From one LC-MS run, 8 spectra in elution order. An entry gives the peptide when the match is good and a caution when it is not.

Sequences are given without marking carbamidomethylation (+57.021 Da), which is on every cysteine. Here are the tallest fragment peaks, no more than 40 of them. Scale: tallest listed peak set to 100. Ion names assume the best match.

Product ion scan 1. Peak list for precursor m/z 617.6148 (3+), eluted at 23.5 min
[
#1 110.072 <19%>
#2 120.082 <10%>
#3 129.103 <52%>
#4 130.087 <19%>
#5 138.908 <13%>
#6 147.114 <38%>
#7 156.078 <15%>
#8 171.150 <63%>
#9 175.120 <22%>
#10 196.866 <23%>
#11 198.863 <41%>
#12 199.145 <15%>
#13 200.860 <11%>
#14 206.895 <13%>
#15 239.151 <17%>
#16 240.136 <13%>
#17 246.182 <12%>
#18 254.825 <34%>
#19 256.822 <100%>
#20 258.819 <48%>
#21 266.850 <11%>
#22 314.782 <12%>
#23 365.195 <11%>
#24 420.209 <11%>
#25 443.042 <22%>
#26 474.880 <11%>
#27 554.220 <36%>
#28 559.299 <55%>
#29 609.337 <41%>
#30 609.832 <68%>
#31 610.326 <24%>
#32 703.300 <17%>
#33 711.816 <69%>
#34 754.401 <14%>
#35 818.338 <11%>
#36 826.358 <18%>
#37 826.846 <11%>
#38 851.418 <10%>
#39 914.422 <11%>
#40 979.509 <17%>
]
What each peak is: 110.07 (H immonium); 171.15 (a2); 175.12 (y1); 199.15 (b2); 703.30 (y12-NH3++); 711.82 (y12++); 754.40 (y7); 826.36 (y14++)
Proposed peptide: VVNDPCNHCHGQGISR at M+1 - 0.85
Bond coverage: 4 of 15 | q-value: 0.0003

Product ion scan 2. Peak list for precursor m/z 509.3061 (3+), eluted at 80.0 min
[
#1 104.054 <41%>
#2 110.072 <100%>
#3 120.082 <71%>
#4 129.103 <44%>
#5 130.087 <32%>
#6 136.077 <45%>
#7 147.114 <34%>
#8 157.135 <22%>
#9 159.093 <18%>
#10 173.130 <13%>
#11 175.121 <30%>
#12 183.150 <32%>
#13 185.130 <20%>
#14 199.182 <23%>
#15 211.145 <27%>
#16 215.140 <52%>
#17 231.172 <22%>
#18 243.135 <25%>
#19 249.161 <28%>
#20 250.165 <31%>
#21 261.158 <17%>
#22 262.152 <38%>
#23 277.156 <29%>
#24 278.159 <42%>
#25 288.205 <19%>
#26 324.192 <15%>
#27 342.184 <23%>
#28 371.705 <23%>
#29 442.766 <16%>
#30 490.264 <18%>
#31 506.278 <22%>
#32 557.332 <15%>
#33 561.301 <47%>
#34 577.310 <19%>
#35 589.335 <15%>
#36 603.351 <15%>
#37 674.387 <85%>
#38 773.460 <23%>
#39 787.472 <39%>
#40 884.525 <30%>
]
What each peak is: 110.07 (H immonium); 129.10 (y1-H2O); 130.09 (y1-NH3); 147.11 (y1); 371.71 (b7++); 506.28 (b5); 557.33 (y5)
Proposed peptide: HSIPAVHLLPELAK at M+1 - 0.35

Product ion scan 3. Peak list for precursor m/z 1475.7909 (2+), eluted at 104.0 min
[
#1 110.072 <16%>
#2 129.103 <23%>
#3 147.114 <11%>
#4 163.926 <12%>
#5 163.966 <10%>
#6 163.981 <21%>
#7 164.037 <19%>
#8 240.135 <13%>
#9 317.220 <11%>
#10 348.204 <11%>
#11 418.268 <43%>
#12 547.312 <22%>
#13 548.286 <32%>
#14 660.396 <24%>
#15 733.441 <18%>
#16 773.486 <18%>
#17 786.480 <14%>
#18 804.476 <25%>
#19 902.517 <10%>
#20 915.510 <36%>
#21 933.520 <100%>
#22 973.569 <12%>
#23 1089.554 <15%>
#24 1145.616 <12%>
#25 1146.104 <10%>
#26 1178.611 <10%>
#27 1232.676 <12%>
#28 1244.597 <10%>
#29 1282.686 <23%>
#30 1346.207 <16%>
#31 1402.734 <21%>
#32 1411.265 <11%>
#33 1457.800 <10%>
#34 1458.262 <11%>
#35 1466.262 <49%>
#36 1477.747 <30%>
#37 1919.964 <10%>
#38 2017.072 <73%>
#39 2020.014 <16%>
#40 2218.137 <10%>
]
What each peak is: 110.07 (H immonium); 129.10 (y1-H2O); 147.11 (y1); 240.14 (b2-H2O); 317.22 (y3); 348.20 (internal-PIH); 418.27 (y4); 547.31 (y5); 548.29 (internal-PIHAE); 660.40 (y6); 733.44 (b6); 773.49 (y7); 804.48 (b7); 902.52 (y8); 915.51 (b8-H2O); 933.52 (b8); 973.57 (y9); 1232.68 (y12); 1282.69 (y24++); 2017.07 (y19)
Proposed peptide: EKKPIHAEPPSFVEQSTAAEILETGIK at M+1 - 0.99
Bond coverage: 13 of 26 | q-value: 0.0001

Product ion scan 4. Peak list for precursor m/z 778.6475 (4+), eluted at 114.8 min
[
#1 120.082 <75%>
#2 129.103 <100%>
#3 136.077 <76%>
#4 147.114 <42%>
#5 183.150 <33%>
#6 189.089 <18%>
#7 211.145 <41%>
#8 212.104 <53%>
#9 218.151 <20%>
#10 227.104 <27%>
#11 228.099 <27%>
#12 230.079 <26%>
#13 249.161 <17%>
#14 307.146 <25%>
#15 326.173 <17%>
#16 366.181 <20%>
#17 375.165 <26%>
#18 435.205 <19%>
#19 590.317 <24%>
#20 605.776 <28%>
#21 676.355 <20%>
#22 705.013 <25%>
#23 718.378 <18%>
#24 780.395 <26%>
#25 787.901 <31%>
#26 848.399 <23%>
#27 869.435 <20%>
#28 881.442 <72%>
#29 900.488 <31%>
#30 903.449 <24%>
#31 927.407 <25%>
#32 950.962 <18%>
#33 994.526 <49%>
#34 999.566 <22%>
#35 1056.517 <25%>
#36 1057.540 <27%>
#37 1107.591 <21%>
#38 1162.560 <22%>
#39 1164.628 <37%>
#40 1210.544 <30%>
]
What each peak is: 120.08 (F immonium); 129.10 (y1-H2O); 136.08 (Y immonium); 147.11 (y1); 307.15 (y2); 326.17 (y9+++); 435.21 (y4); 676.36 (y6); 787.90 (y15++); 848.40 (y8); 869.44 (y16++); 900.49 (b8); 950.96 (y17++); 999.57 (b9); 1056.52 (y19++); 1162.56 (y11)
Proposed peptide: LKFPTSPEVPNYYGEILADKGDIQGACK at M+1 - 0.90
Bond coverage: 12 of 27 | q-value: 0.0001

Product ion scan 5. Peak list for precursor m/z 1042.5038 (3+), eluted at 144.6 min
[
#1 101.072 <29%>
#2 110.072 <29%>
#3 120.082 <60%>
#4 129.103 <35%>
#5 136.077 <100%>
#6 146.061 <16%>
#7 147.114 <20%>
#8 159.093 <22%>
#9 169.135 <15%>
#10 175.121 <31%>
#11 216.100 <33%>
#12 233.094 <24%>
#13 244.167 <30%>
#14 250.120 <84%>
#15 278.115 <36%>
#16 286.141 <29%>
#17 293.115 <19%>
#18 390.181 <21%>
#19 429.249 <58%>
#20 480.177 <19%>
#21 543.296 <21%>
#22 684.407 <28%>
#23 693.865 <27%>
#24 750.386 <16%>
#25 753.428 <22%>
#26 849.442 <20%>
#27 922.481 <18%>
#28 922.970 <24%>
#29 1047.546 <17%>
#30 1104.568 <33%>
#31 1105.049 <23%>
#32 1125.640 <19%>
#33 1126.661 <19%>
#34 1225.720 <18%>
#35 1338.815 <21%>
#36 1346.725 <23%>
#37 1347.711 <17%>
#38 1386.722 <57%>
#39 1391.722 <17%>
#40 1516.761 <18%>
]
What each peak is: 101.07 (Q immonium); 110.07 (H immonium); 120.08 (F immonium); 129.10 (y1-H2O); 136.08 (Y immonium); 147.11 (y1); 216.10 (internal-SQ); 244.17 (y2); 250.12 (a2); 278.12 (b2); 293.12 (internal-YE); 480.18 (b4); 543.30 (y9++); 693.87 (y12++); 750.39 (y6); 849.44 (y7); 922.48 (y16++); 1386.72 (y12)
Proposed peptide: NYSDYEFFTISQIEPGFVHVQYTNPK at M+2 - 0.90
Bond coverage: 9 of 25 | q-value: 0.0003

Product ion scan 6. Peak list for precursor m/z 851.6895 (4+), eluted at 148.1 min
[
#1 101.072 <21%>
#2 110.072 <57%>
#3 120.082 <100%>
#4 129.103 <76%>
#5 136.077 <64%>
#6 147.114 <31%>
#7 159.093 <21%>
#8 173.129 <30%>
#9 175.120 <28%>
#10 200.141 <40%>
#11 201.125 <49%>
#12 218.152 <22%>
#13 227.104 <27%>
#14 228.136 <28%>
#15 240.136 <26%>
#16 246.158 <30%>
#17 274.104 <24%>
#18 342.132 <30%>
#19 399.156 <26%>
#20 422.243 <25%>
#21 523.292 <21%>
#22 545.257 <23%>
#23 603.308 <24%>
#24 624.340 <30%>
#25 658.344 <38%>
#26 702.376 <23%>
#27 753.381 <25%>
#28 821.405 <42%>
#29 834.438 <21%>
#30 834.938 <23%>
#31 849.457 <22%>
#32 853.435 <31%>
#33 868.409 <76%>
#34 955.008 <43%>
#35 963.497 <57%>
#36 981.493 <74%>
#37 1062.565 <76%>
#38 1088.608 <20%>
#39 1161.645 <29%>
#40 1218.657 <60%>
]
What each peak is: 101.07 (Q immonium); 110.07 (H immonium); 120.08 (F immonium); 129.10 (y1-H2O); 136.08 (Y immonium); 147.11 (y1); 200.14 (y2-H2O); 201.13 (y2-NH3); 218.15 (y2); 227.10 (internal-PE); 342.13 (internal-PED); 399.16 (internal-PEDG); 422.24 (y4); 523.29 (y5); 545.26 (b4); 624.34 (y6); 658.34 (b5); 753.38 (y7); 821.41 (b6); 834.44 (b14++); 834.94 (b14++ isotope); 868.41 (y8); 955.01 (b16++); 981.49 (y9)
Proposed peptide: LMYHLYPALVELHSLQPEDGILDETTGFAK at M+3 - 0.90
Bond coverage: 13 of 29 | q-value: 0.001

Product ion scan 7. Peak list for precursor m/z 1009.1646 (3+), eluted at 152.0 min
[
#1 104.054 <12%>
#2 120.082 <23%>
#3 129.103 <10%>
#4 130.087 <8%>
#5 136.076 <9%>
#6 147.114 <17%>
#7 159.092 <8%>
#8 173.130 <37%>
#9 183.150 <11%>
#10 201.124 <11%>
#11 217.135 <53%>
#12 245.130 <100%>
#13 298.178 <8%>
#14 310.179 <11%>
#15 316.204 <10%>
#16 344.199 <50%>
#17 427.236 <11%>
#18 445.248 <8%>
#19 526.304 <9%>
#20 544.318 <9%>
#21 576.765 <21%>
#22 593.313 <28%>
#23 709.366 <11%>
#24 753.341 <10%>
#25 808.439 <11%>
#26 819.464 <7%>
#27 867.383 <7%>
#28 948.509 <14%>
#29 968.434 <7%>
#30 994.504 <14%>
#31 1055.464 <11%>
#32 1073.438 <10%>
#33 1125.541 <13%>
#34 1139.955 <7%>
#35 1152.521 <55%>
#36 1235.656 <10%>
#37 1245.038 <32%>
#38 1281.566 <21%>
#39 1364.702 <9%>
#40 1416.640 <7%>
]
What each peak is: 104.05 (M immonium); 120.08 (F immonium); 129.10 (y1-H2O); 130.09 (y1-NH3); 147.11 (y1); 201.12 (y4-NH3++); 709.37 (b7); 808.44 (b8); 819.46 (y8); 948.51 (y9); 994.50 (b10); 1125.54 (b11); 1235.66 (y12); 1364.70 (y13)
Proposed peptide: GNSHSLLVADMPFGSFESSIEQATTTAVK at M+1 - 0.90
Bond coverage: 9 of 28 | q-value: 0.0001

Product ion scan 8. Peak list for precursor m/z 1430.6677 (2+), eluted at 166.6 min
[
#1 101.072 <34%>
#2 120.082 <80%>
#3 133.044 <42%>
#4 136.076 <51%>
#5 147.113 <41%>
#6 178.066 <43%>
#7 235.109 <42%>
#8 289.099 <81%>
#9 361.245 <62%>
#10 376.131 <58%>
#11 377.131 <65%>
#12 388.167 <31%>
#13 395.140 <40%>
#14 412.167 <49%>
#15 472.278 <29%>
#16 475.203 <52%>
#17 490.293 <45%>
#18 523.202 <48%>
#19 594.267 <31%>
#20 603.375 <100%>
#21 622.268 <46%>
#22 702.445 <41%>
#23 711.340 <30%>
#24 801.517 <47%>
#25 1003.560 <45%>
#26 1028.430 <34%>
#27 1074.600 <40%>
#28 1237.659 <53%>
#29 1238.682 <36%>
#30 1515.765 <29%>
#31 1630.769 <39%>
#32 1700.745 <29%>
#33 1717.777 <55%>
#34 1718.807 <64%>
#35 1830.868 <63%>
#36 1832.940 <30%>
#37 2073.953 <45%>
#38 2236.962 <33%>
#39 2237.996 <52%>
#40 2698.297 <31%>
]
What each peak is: 101.07 (Q immonium); 120.08 (F immonium); 133.04 (C(cam) immonium); 136.08 (Y immonium); 147.11 (y1); 235.11 (b2); 289.10 (internal-CQ); 361.25 (y3); 376.13 (internal-SCQ); 377.13 (b3-H2O); 388.17 (internal-CQV); 395.14 (b3); 472.28 (y4-H2O); 475.20 (internal-SCQV); 490.29 (y4); 523.20 (b4); 603.38 (y5); 622.27 (b5); 702.45 (y6); 801.52 (y7); 1003.56 (y9); 1028.43 (b8); 1074.60 (y10); 1237.66 (y11); 1515.77 (y13); 1630.77 (y14); 1830.87 (y16); 2073.95 (y18)
Proposed peptide: FSCQVYNELSDYDYASDVVLETLK at M+2 - 0.99
Bond coverage: 17 of 23 | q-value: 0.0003

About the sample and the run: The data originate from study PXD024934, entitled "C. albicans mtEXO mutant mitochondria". Species sampled: Candida albicans. Sample details: material: isolated mitochondria; extract: FASP trypsin digest. Protease: trypsin. Fragmentation: HCD; instrument: LTQ Orbitrap Elite.